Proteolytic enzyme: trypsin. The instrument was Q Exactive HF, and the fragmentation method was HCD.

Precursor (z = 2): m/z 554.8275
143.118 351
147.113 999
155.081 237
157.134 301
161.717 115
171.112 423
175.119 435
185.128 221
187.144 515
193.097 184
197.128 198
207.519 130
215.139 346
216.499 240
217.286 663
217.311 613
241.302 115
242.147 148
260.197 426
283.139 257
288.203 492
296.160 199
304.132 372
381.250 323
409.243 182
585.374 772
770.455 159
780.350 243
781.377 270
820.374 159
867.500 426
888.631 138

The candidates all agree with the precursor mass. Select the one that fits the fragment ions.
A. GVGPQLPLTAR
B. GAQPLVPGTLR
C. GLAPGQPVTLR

C, that is, GLAPGQPVTLR. Counting the matched b and y ions gives 1 for A, 2 for B and 7 for C.

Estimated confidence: 0.99
Peak assignments:
- 585.374: y5
- 288.203: y2
- 175.119: y1
- 867.500: y8
- 171.112: b2
- 143.118: a2
- 283.139: internal-PGQ
- 770.455: y7
- 242.147: b3